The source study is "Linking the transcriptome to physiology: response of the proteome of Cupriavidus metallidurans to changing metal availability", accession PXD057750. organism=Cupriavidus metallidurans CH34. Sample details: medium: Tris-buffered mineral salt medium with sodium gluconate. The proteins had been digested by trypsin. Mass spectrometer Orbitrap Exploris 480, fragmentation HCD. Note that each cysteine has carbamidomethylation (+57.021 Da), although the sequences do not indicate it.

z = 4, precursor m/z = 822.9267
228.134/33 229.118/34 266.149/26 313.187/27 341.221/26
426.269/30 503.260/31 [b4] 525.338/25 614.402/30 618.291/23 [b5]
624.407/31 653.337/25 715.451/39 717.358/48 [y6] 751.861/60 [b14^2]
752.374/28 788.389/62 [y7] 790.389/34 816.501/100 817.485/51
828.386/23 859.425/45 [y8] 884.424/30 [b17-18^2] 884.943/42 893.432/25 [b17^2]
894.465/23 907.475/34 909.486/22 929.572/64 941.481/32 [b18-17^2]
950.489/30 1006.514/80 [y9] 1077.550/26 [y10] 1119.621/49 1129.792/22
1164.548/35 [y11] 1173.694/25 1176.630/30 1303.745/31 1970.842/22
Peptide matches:
1) TKWSDADGDKEVVAPVSLIISAFAAVDDVNR (90%)
Molecular formula: C145H230N38O49
Precursor error: +3.1 ppm
Share of listed intensity explained: 34%
Protein: Phosphoribosylformylglycinamidine synthase (purL, Q1LM77)
Position in protein: 810-840
Taxon: Cupriavidus metallidurans
Observed mass: 3287.678 Da
Probable co-eluting peptide: VVAAALVSPEDEIMLITTGGVLIR, 3+, precursor 823.13. Ions: 341.221 (b4) | 525.338 (b6) | 614.402 (y6) | 624.407 (b7) | 715.451 (y7) | 929.572 (y9)